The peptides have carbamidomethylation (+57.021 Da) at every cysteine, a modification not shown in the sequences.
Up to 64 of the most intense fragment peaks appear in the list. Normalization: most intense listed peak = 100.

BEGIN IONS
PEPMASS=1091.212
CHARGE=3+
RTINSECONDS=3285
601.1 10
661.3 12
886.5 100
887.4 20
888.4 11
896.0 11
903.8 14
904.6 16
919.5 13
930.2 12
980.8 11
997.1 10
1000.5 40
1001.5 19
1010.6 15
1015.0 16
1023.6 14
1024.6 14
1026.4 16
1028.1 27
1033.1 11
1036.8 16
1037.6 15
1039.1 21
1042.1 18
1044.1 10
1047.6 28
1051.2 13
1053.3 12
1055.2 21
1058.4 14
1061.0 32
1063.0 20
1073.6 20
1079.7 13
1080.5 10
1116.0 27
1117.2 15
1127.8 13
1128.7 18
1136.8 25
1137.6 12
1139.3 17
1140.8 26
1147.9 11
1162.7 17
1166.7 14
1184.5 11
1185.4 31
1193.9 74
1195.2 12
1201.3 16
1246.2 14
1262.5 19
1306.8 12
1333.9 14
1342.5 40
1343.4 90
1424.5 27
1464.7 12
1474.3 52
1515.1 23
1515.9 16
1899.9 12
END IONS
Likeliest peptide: LLVVYPWTQRFFDSFGDLSNPGAVM[+15.9949]GNPK (good)
Modified residues: oxidation on M25; Formula: C152H223N37O42S; Monoisotopic mass: 3270.6172 Da; Share of listed intensity explained: 31%; Bonds covered: 8 of 28; From protein: Hemoglobin subunit beta (HBB, P02062); Location: 31-59; Order taken from the database: L1-V4, P6-W7, T8-F15, G16-D17, L18-S19, P21-A23, V24-K29
Explained peaks: 661.3 = y6, 886.5 = y9 +PGA, 1000.5 = y10 +N, 601.1 = y12^2 +LS, 1201.3 = y22^2, 1342.5 = y24^2 +PW, 1424.5 = y25^2 +Y, 1899.9 = b15, 1036.8 = b17^2 +GD, 1136.8 = b19^2 +LS, 1193.9 = b20^2 +N, 1127.8 = b19-18^2, 887.4 = y9 M+1, 1001.5 = y10 M+1

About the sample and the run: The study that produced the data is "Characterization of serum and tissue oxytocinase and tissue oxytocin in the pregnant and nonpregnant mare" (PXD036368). Organism: Equus caballus. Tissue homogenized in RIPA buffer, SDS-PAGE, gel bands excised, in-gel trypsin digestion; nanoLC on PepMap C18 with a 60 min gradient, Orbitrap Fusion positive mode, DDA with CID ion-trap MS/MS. The proteins underwent trypsin digestion. Data acquired on Orbitrap Fusion. Fragment tolerance: 0.5 m/z.